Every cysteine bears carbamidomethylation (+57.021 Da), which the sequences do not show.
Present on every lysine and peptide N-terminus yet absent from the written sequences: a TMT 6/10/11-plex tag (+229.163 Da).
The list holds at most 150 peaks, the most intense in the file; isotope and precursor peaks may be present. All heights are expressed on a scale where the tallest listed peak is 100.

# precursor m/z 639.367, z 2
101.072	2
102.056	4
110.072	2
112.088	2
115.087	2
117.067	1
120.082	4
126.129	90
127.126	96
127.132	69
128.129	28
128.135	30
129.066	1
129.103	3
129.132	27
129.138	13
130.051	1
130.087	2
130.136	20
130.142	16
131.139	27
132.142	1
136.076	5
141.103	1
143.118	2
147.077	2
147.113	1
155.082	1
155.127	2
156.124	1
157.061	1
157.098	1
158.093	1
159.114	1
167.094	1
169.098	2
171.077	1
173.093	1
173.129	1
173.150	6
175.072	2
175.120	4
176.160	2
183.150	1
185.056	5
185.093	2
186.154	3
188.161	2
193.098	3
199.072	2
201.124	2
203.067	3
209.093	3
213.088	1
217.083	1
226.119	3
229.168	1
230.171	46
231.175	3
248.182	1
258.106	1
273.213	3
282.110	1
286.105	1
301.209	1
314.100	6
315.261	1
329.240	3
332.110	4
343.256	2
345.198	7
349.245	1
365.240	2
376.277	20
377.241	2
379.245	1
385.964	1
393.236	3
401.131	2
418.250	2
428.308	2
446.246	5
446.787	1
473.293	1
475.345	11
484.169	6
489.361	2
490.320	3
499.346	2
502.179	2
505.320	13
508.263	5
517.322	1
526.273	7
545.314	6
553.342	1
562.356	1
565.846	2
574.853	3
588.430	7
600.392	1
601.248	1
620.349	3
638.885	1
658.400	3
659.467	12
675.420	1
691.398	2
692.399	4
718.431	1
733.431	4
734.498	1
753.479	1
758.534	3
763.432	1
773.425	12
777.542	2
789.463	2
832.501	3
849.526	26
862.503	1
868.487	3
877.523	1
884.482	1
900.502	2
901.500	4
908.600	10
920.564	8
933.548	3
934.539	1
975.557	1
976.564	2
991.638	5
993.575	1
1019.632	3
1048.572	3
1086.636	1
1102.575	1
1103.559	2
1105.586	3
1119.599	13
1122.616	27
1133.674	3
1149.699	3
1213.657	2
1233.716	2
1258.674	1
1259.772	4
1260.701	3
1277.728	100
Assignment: DTVLDKE, probability 0.90
Calculated monoisotopic mass: 1276.7280 Da | Explained intensity: 53% | Protein: IclR family transcriptional regulator (H16_B0412, Q0K463) | Protein positions: 240-246 | Measured neutral mass: 1276.719 Da
Matched peaks:
505.320 → y2 +KE
620.349 → y3 +D
733.431 → y4 +L
832.501 → y5 +V
933.548 → y6 +T
345.198 → b1 +D
446.246 → b2 +T
545.314 → b3 +V
658.400 → b4 +L
773.425 → b5 +D
565.846 → b6²⁺ +K
130.051 → y1-H2O
418.250 → a2
517.322 → a3
102.056 → imm E
230.171 → tag ion
126.129 → reporter ion
127.126 → reporter ion
127.132 → reporter ion
128.129 → reporter ion
128.135 → reporter ion
129.132 → reporter ion
129.138 → reporter ion
130.136 → reporter ion
130.142 → reporter ion
131.139 → reporter ion
132.142 → reporter ion+i
231.175 → tag ion+i

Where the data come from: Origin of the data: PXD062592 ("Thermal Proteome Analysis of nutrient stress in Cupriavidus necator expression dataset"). The sample under study is from Cupriavidus necator H16. Sample conditions: strain: H16; material: cells. The protease used was trypsin. Instrument = Q Exactive. Peaks come from MaxQuant's processed lists, in which most multiply charged fragments are given as 1+.